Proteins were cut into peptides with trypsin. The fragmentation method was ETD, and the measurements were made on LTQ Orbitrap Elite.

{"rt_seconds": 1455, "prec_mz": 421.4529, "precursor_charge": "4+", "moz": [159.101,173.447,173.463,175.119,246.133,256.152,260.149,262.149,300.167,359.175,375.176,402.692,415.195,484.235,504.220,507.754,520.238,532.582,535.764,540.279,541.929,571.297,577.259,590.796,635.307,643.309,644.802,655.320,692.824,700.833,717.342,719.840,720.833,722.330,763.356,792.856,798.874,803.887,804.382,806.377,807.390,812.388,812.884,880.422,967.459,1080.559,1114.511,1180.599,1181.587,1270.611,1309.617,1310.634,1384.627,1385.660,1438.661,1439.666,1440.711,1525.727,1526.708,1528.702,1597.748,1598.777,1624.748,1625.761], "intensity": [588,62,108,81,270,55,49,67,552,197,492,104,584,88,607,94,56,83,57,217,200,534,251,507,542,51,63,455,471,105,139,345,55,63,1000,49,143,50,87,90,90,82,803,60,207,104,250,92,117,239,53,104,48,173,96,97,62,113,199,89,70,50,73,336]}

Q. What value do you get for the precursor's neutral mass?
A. The m/z less the proton mass (1.00728), all multiplied by 4, is 1681.782 Da.

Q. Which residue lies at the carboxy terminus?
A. R, that is, arginine.

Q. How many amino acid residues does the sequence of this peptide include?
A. 16 residues long.

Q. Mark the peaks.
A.
y1+ +R	175.119
y4+ +EES	520.238
y5+ +G	577.259
z1+ +R	159.101
z2+ +S	246.133
z3+ +E	375.176
z4+ +E	504.220
z6+ +RG	717.342
z6++	359.175
z7+ +S	804.382
z7++	402.692
z11++	635.307
z12+ +D	1384.627
z12++	692.824
z15+++ +GPG	532.582
c4+	300.167
c5+ +D	415.195
c6+ +R	571.297
c9+ +DPP	880.422
c10+ +S	967.459
c10++	484.235
c12++ +RG	590.796
c13+ +E	1309.617
c13++	655.320
c14+ +E	1438.661
c14++	719.840
c15++ +S	763.356
z10+H+	1114.511
z11+H+	1270.611
c14+ isotope	1439.666

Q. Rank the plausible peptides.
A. AGPGDRDPPSRGEESR
Conf.: very strong, 99%

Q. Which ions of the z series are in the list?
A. z1, z2, z3, z4, z6, z7, z11, z12 and z15.